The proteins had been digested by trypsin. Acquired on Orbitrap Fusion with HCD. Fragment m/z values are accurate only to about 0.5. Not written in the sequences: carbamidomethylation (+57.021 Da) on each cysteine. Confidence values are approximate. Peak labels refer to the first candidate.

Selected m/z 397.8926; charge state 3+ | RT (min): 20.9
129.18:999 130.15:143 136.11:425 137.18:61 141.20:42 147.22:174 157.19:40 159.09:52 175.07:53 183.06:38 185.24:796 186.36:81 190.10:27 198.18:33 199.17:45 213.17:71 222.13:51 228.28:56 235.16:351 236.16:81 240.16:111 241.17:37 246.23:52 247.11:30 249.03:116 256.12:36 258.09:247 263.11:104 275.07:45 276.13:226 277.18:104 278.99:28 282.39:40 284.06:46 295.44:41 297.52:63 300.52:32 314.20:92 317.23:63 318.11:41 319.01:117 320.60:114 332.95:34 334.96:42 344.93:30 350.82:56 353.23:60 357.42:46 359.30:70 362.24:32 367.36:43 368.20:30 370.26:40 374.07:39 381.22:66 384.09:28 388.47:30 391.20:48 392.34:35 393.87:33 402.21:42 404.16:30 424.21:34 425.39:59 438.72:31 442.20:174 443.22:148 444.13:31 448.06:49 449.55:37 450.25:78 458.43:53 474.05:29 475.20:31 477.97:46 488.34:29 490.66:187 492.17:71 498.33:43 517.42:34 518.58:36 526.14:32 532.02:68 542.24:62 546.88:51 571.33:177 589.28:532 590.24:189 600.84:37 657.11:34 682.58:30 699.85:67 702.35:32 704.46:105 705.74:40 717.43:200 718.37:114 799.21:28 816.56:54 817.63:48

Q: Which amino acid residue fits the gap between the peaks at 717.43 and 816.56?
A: The gap equals 99.13 and corresponds to valine (V), which has a residue mass of 99.07.

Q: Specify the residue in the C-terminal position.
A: K, lysine.

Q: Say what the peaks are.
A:
- 147.22: y1
- 276.13: y2
- 391.20: y3
- 492.17: y4
- 589.28: y5
- 717.43: y6
- 240.16: y6^3+
- 816.56: y7
- 490.66: y8^2+
- 213.17: b2
- 129.18: y1-H2O
- 258.09: y2-H2O
- 571.33: y5-H2O
- 185.24: a2
- 136.11: imm. Y
- 590.24: y5 isotope
- 718.37: y6 isotope

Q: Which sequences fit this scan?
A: VIYVKPTDEK
Confidence: 99%
Competing matches: n/a

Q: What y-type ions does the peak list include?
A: y1, y2, y3, y4, y5, y6, y7 and y8.

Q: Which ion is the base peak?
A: m/z 129.18: y1-H2O, the last residue (K), charge 1+ after loss of water.

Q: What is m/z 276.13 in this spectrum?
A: The annotation at m/z 276.13 is y2, which stands for the last 2 residues (EK), charge 1+.